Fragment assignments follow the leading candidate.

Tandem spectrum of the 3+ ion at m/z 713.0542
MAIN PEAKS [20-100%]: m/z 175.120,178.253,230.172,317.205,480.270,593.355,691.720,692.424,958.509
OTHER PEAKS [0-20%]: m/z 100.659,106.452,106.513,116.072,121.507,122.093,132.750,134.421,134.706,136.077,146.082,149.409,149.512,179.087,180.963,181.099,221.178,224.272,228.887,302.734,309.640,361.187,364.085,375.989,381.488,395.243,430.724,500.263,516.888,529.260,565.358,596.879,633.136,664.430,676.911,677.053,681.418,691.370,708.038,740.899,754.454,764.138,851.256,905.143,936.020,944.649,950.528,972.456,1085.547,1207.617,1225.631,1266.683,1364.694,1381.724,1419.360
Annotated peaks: 175.120 y(1); 361.187 y(3); 181.099 y(3)++; 430.724 y(7)++; 317.205 b(1); 480.270 b(2); 593.355 b(3); 692.424 b(4); 500.263 y(4)-NH3; 972.456 y(8)-NH3; 1085.547 y(9)-NH3; 1381.724 y(12)-CH4SO; 565.358 a(3); 664.430 a(4); 691.720 prec-CH4SO+++; 136.077 imm(Y); 230.172 intact tag
Rank 1: [TMT6plex]-SYLVPM[Oxidation]VIEQTNRGER
Match probability: 90%
PTMs: a TMT 6/10/11-plex tag on the N-terminus and oxidation on M6 | Share of listed intensity explained: 47% | Cleavages seen: 7 of 15 | Precursor neutral mass: 2136.141 Da | Residues whose order the peaks leave open: P5-E9, Q10-R13, G14-E15

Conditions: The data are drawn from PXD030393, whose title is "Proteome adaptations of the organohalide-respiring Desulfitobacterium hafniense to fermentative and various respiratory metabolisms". Organism of origin: Desulfitobacterium hafniense DCB-2. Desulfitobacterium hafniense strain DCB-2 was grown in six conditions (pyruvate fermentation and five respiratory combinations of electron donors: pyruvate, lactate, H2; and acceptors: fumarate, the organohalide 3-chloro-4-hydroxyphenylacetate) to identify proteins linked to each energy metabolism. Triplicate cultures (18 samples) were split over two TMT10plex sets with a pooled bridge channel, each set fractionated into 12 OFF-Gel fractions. The sample: strain: DCB-2; material: cells; extract: OFF-Gel peptide fraction; fraction: 08. The enzyme used for digestion was trypsin. Run on Orbitrap Fusion Lumos, fragmented with HCD.